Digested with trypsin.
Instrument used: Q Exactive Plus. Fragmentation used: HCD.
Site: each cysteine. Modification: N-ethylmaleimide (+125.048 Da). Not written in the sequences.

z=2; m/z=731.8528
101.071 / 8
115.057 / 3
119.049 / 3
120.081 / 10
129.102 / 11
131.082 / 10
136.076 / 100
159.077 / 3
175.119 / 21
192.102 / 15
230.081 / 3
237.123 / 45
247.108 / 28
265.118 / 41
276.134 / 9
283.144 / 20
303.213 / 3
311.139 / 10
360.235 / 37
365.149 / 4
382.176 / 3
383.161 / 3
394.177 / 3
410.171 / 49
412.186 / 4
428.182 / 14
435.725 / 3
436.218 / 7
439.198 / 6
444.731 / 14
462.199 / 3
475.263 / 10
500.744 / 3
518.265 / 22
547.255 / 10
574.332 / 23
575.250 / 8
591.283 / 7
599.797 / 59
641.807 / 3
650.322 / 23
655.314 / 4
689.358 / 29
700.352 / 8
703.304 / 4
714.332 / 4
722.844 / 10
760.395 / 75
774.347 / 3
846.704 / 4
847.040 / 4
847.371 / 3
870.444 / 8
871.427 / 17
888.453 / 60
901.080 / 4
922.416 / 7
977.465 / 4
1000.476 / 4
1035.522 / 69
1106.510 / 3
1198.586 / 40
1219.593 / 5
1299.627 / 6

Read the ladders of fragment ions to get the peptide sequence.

For precursor m/z 731.8528 and charge 2+: neutral mass 1461.691 Da.

Beginning at water plus a proton (19.018), read the y ions from the C-terminus:
y1 175.119: +156.101 = R
y2 303.213: +128.094 = K
y3 360.235: +57.022 = G
y4 475.263: +115.028 = D
y5 574.332: +99.069 = V
y6 689.358: +115.026 = D
y7 760.395: +71.037 = A
y8 888.453: +128.058 = Q
y9 1035.522: +147.069 = F
y10 1198.586: +163.064 = Y
y11 1299.627: +101.041 = T
From the last y ion to the intact peptide (MH+): 163.07 = Y

With a proton (1.007) as the starting point, the b ladder from the N-terminus reads:
b2 265.118: +264.111 = a gap that could be T + Y
b3 428.182: +163.064 = Y
b4 575.250: +147.068 = F
b5 703.304: +128.054 = Q
b6 774.347: +71.043 = A

Match: YTYFQADVDGKR, calculated mass 1461.689 Da.

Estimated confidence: 99%
Explained peaks:
| m/z | ion |
|---|---|
| 101.07 | Imm-Q |
| 120.08 | Imm-F |
| 136.08 | Imm-Y |
| 175.12 | y1 |
| 237.12 | a2 |
| 247.11 | b2-H2O |
| 265.12 | b2 |
| 276.13 | FQ internal |
| 283.14 | YF-CO internal |
| 303.21 | y2 |
| 311.14 | YF internal |
| 360.24 | y3 |
| 394.18 | TYF-H2O internal |
| 410.17 | b3-H2O |
| 412.19 | TYF internal |
| 428.18 | b3 |
| 435.73 | y8-H2O++ |
| 436.22 | y8-NH3++ |
| 439.20 | YFQ internal |
| 444.73 | y8++ |
| 462.20 | FQAD internal |
| 475.26 | y4 |
| 518.27 | y9++ |
| 547.26 | a4 |
| 574.33 | y5 |
| 575.25 | b4 |
| 591.28 | y10-NH3++ |
| 599.80 | y10++ |
| 641.81 | y11-NH3++ |
| 650.32 | y11++ |
| 689.36 | y6 |
| 703.30 | b5 |
| 722.84 | p-H2O++ |
| 760.40 | y7 |
| 774.35 | b6 |
| 870.44 | y8-H2O |
| 871.43 | y8-NH3 |
| 888.45 | y8 |
| 1035.52 | y9 |
| 1198.59 | y10 |
| 1299.63 | y11 |